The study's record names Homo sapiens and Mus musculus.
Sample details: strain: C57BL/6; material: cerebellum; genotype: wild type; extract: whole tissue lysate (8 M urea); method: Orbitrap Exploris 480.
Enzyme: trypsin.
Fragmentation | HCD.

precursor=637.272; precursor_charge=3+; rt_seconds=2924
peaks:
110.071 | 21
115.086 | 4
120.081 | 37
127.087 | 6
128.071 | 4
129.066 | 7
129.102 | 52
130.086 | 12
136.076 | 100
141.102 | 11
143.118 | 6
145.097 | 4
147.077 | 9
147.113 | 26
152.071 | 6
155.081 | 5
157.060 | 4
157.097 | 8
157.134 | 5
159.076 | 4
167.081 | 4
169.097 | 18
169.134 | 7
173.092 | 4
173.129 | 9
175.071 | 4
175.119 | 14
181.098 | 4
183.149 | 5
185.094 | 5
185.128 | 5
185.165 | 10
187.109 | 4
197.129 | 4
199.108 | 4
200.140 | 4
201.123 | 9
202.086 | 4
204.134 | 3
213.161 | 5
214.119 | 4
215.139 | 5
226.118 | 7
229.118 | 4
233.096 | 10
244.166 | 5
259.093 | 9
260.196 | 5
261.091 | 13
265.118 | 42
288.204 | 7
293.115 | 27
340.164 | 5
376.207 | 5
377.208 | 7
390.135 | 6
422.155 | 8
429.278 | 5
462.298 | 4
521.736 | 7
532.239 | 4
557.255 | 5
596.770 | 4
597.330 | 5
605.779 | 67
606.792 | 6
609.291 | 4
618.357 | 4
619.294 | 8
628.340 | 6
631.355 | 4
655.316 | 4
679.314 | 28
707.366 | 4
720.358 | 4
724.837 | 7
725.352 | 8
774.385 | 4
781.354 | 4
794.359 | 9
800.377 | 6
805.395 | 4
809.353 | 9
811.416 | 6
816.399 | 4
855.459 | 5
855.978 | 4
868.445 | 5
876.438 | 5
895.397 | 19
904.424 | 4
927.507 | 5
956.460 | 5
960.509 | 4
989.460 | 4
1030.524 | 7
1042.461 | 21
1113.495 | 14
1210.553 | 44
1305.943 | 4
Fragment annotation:
mz,ion
136.076,imm. Y
605.779,y10(2+)
129.102,y1-H2O
1210.553,y10
265.118,a2
120.081,imm. F
679.314,y5
293.115,b2
147.113,y1
1042.461,y8
895.397,y7
169.097,int(PA)
1113.495,y9
261.091,int(EM)
130.086,y1-NH3
141.102,int(PA-CO)
233.096,int(EM-CO)
259.093,int(EE)
809.353,y13(2+)
794.359,y6
422.155,b3
521.736,y8(2+)
390.135,int(EEM)
340.164,y5(2+)
557.255,y9(2+)
532.239,int(PAFTD)
596.770,y10-H2O(2+)
Likeliest peptide: YEEMFPAFTDSREC[Carbamidomethyl]K, 0.99
PTMs: carbamidomethylation on C14
Protein match: Beta-soluble NSF attachment protein (NAPB, Q9H115)
Observed mass: 1908.794 Da
Order taken from the database: Y1-E2, M4-F5, S11-C14